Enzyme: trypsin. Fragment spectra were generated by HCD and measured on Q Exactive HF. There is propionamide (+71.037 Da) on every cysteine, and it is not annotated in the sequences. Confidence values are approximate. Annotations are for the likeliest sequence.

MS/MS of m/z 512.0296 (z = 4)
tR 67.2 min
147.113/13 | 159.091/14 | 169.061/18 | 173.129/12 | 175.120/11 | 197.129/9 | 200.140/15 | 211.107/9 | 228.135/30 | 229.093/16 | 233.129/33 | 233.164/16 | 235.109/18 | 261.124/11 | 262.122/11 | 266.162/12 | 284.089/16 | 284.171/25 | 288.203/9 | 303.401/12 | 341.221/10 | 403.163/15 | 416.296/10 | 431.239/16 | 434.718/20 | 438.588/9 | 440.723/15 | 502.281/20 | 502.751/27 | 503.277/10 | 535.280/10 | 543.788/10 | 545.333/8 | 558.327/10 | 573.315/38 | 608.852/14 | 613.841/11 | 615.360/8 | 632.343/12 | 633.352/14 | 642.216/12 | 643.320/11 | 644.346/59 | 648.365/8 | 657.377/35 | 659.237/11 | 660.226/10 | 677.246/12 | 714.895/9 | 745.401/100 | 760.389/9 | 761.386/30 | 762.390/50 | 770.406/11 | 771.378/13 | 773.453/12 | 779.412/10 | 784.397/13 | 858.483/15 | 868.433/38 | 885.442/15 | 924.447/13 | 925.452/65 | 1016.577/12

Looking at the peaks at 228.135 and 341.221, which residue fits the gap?
The gap is 113.086, which matches leucine or isoleucine (L/I), residue mass 113.084.

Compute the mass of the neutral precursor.
2044.089 Da, which is the difference m/z − 1.00728 multiplied by 4.

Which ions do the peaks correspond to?
147.113  y1
416.296  y3
773.453  y6
1016.577  y8
558.327  y9^2+
608.852  y10^2+
657.377  y11^2+
438.588  y11^3+
714.895  y12^2+
779.412  y13^2+
228.135  b2
341.221  b3
648.365  y11-H2O^2+
770.406  y13-H2O^2+
211.107  b2-NH3
200.140  a2

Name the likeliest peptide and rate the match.
VQLFEDPTVDKEVEIRK (confidence 99%)

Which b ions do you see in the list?
b2 and b3.